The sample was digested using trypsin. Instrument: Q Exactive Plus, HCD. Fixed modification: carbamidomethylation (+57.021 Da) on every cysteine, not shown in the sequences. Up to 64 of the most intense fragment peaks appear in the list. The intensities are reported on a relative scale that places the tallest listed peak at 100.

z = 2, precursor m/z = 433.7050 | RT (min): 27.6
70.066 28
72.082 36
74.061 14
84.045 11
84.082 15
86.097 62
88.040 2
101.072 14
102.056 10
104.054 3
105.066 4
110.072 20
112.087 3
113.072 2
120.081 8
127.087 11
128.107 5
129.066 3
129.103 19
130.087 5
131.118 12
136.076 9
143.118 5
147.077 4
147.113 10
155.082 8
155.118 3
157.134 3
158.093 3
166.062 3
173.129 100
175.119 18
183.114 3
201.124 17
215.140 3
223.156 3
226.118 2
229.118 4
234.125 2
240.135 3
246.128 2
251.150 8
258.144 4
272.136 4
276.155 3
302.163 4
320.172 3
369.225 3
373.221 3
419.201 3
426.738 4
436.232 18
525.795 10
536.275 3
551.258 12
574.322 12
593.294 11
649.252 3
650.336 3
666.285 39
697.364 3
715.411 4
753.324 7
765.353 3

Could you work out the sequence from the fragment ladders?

The precursor at m/z 433.7050 with charge 2+ has a neutral mass of 865.395 Da.

Start at 19.018 (water plus a proton) and follow the y series from the C-terminus:
y1 175.119: +156.101 = R
y3 436.232: +261.113 = maybe F + N; order not shown
y4 551.258: +115.026 = D
y5 666.285: +115.027 = D
y6 765.353: +99.068 = V
Remaining mass between the last y ion and MH+: 101.05 = T

Sequence with mass gaps: TVDD{261.113}R.

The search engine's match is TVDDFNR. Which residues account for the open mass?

Gap 261.113 -> FN (261.111)
The whole peptide comes to 865.393 Da, against 865.395 measured.

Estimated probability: 99%
Ions assigned: 72.082 -> V immonium, 74.061 -> a1, 88.040 -> D immonium, 112.087 -> R-NH3 immonium, 120.081 -> F immonium, 158.093 -> y1-NH3, 173.129 -> a2, 175.119 -> y1, 183.114 -> b2-H2O, 201.124 -> b2, 272.136 -> y2-NH3, 419.201 -> y3-NH3, 436.232 -> y3, 551.258 -> y4, 649.252 -> y5-NH3, 666.285 -> y5, 765.353 -> y6